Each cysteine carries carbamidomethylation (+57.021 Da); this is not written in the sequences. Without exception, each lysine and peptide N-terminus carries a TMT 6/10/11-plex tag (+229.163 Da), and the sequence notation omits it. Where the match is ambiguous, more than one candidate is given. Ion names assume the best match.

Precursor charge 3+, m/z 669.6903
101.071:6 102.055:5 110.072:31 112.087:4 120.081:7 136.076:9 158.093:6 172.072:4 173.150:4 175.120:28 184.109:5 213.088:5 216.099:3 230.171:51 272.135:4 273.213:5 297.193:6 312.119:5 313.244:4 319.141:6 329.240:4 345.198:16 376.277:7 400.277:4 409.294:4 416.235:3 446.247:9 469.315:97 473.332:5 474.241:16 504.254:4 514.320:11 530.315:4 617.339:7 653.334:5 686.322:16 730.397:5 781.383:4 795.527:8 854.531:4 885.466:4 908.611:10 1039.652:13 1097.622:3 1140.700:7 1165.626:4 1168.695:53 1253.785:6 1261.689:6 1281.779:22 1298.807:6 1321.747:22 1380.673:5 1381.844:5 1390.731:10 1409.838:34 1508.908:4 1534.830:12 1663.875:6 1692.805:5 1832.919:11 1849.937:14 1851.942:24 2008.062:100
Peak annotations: y1 = 175.120 | y5 = 504.254 | y6 = 617.339 | y10 = 1321.747 | b1 = 345.198 | b2 = 474.241 | b4 = 686.322 | b7 = 1261.689 | b8 = 1390.731 | y1-NH3 = 158.093 | y2-NH3 = 272.135 | a2 = 446.247 | immonium E = 102.055 | immonium R-NH3 = 112.087 | immonium F = 120.081 | whole tag = 230.171
Proposed sequence: DEPDAFKELGTGNR [99%]
Modified residues: only the fixed ones | Elemental formula: C81[13C]8H141N21[15N]2O29 | Precursor error: +0.8 ppm | Share of listed intensity explained: 26% | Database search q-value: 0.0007 | Measured neutral mass: 2006.049 Da

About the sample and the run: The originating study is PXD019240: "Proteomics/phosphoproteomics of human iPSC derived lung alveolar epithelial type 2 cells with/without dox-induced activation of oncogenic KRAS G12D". Species of origin: Homo sapiens. Conditions of this sample: strain: iPSC line with NKX2-1 GFP and SFTPC tdTomato reporters; material: iPSC-derived alveolar epithelial type 2 cells; genotype: doxycycline-inducible KRAS G12D in AAVS1; extract: whole proteome; tmt mix: doxycycline vs vehicle. Protease: trypsin. The mass spectrometer used for acquisition was Q Exactive HF-X. These are deconvoluted peaks, so an ion of higher charge, the precursor included, can appear at its 1+ m/z.